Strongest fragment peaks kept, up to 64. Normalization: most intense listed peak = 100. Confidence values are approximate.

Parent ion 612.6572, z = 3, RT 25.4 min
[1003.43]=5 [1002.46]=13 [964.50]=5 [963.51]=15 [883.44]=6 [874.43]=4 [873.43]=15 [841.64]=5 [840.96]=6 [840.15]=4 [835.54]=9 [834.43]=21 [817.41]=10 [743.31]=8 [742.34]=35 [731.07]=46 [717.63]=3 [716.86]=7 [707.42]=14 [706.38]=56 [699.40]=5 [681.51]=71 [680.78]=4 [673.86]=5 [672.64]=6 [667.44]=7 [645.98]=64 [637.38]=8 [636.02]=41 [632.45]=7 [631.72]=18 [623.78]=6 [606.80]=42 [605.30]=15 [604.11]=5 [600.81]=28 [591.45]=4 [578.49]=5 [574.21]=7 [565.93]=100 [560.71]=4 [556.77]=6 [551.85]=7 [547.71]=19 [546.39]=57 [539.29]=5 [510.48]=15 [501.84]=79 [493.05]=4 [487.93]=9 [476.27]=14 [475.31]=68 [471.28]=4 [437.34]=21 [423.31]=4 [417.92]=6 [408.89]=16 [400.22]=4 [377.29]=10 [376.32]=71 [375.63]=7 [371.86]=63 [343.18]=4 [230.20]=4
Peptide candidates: {"[+229.1629]-VFEHMEQC[+57.0215]AVK[+229.1629]": "99%"}
Chemical formula: C75[13C]8H132N18[15N]2O22S2
Mass error: +1.2 ppm
Bonds covered: 9 of 10
Source protein: Acetyl-CoA carboxylase 1 (ACACA, Q13085)
Precursor neutral mass: 1834.950 Da
Termini: one end was not made by the enzyme
Fragment assignments: y1 376.32 | y2 475.31 | y3 546.39 | y4 706.38 | y5 834.43 | y5(2+) 417.92 | y6 963.51 | y7(2+) 547.71 | y9(2+) 680.78 | b3 605.30 | b4 742.34 | b4(2+) 371.86 | b5 873.43 | b5(2+) 437.34 | b6 1002.46 | b6(2+) 501.84 | b7(2+) 565.93 | b8(2+) 645.98 | b9(2+) 681.51 | b10(2+) 731.07 | y5-NH3 817.41 | b7-H2O(2+) 556.77 | precursor-H2O(3+) 606.80 | y1 M+1 377.29 | y4 M+1 707.42 | b4 M+1 743.31 | y5 M+1 835.54 | b5 M+1 874.43 | y6 M+1 964.50 | b6 M+1 1003.43

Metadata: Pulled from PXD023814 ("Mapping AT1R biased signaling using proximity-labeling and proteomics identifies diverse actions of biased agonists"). Sampled organism(s): Homo sapiens. Recorded for this sample: material: cells (streptavidin-enriched proximity-labeled proteins); genotype: doxycycline-inducible AT1R-APEX overexpression; extract: biotin-streptavidin enrichment; method: TMT multiplexed labeling, Orbitrap. Cleaved with trypsin. Fragmented by CID. Expect fragment mass errors of up to 0.5 m/z.